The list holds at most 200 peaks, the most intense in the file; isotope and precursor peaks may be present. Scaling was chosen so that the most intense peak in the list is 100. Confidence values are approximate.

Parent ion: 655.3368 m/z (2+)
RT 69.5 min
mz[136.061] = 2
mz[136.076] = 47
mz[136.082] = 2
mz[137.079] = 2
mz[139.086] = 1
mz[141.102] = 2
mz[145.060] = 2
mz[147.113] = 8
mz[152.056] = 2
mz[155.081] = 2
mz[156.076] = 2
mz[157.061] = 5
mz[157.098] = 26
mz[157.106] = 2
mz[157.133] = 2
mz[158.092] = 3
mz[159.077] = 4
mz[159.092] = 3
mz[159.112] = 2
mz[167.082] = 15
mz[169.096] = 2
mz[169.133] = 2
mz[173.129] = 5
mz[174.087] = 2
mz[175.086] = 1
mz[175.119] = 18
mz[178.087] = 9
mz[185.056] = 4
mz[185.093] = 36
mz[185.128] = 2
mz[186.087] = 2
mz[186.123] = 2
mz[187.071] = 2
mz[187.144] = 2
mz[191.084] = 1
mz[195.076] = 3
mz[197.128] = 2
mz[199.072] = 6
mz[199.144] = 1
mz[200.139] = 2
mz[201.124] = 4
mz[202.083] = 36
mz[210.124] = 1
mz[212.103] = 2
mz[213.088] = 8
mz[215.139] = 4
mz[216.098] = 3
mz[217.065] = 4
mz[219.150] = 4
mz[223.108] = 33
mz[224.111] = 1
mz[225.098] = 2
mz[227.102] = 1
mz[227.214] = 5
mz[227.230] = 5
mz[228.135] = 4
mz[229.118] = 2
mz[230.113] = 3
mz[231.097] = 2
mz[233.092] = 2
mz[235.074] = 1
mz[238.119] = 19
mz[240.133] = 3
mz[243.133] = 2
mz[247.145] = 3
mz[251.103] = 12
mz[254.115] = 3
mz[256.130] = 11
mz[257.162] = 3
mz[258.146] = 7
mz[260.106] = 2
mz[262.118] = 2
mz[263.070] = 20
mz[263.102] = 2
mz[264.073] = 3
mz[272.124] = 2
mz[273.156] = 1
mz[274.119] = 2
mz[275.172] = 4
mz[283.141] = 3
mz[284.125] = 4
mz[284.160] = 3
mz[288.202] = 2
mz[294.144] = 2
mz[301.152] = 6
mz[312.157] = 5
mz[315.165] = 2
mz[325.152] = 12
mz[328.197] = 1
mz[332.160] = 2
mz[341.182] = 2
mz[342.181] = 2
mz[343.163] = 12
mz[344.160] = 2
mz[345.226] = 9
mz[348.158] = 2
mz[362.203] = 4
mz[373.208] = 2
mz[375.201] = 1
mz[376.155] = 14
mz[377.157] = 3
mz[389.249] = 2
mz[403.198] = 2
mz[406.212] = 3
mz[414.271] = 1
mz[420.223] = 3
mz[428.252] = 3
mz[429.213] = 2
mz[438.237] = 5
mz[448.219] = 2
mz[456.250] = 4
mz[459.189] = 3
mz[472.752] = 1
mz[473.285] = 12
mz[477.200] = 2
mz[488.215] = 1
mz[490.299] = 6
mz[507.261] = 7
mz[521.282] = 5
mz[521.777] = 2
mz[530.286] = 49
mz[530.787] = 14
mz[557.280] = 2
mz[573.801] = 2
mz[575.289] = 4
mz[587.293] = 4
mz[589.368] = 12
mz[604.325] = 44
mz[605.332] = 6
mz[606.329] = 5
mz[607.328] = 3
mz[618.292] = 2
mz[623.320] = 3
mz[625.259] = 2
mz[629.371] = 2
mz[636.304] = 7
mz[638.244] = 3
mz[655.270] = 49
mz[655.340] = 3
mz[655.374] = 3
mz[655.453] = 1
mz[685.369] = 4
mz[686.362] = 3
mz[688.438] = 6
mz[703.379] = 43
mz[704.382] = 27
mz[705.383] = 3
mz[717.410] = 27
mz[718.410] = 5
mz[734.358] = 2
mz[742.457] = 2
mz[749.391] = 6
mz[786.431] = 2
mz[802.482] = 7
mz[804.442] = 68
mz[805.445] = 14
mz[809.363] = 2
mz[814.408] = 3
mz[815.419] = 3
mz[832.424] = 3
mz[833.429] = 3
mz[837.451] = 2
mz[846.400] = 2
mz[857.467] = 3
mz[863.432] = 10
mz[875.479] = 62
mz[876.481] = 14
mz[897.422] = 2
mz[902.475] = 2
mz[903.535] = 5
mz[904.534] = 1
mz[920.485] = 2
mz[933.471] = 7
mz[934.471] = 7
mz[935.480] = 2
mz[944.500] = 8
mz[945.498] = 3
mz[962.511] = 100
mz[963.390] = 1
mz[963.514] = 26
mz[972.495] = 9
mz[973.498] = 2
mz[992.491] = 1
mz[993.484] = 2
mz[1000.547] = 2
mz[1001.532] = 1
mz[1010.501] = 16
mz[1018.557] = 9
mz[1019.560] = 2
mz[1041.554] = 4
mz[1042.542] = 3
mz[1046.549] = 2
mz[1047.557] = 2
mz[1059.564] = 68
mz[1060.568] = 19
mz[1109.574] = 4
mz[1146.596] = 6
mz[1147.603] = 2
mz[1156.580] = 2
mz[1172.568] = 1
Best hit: YSPSASIMQGLR
Match confidence: 0.99
Runners-up: none
Modifications: none; Monoisotopic mass: 1308.6496 Da; Matched intensity: 57%; Backbone bonds with an ion: 11 of 11; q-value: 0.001; Source protein: PAT1 homolog 2 (patl2, E7FAC4); Protein positions: 311-322; Peptide ends: one end was not made by the enzyme
Assigned peaks:
y9	962.511
y7	804.442
y10	1059.564
y8	875.479
y10++	530.286
immonium Y	136.076
y5	604.325
int. SP	185.093
a2	223.108
y6	717.410
int. SP-CO	157.098
y9 isotope	963.514
int. PSA-H2O	238.119
y10 isotope	1060.568
y1	175.119
int. SP-H2O	167.082
y8 isotope	876.481
y7 isotope	805.445
y10++ isotope	530.787
int. SPSA	343.163
b2	251.103
y4	473.285
int. PSA	256.130
y3	345.226
y9-H2O	944.500
y11	1146.596
y5 isotope	605.332
y6 isotope	718.410
int. SI-CO	173.129
y10-H2O++	521.282
int. SI	201.124
int. SA	159.077
y5-NH3	587.293
y10-H2O	1041.554
int. PSASI	456.250
y1-NH3	158.092
int. SPS-H2O	254.115
y9-H2O isotope	945.498
y10-NH3	1042.542
y8-H2O	857.467
b2-H2O	233.092
int. QG	186.087
int. MQ	260.106
y11 isotope	1147.603
y11++	573.801
int. SPS	272.124
y7-H2O	786.431
immonium Y isotope	137.079
y2	288.202
b3	348.158
y9-H2O++	472.752
a2 isotope	224.111
y3-NH3	328.197
b5-H2O	488.215

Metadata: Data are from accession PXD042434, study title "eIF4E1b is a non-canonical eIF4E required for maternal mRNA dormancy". Organism: Danio rerio. Proteolysis: trypsin. MS2 fragmentation method: HCD.